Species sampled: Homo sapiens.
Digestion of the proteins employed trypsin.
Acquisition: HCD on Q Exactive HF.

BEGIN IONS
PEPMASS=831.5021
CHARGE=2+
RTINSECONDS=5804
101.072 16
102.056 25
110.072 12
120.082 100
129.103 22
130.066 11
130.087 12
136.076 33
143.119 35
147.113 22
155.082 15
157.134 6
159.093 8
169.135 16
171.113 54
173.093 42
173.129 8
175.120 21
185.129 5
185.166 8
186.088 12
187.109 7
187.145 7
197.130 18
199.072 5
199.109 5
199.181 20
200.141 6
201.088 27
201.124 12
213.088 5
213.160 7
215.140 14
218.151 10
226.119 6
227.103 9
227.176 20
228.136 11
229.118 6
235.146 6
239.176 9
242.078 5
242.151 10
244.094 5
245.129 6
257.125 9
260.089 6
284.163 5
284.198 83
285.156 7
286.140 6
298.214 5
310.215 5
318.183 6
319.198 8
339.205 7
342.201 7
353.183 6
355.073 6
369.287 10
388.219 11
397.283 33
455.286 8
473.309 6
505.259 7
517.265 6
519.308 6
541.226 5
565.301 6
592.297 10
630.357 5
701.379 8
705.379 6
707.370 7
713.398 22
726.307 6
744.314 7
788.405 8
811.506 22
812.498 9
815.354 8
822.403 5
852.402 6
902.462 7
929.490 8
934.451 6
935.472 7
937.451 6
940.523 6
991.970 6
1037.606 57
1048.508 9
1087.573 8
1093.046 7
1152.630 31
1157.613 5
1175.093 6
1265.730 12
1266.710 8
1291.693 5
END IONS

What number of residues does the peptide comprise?
Its length is 16 residues.

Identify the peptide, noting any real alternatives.
AVLLIDPEPQIAALAK
Reliability: 99%

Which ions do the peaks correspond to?
101.072 imm(Q), 102.056 imm(E), 129.103 y1-18, 130.087 y1-17, 143.119 a2, 147.113 y1, 171.113 b2, 200.141 y2-18, 201.124 y2-17, 218.151 y2, 284.198 b3, 339.205 int(PQI), 342.201 int(LID), 369.287 a4, 397.283 b4, 455.286 int(LLID), 473.309 y5, 519.308 y10^2, 565.301 int(PEPQI), 811.506 y8, 1037.606 y10, 1152.630 y11

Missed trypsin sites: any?
There are none.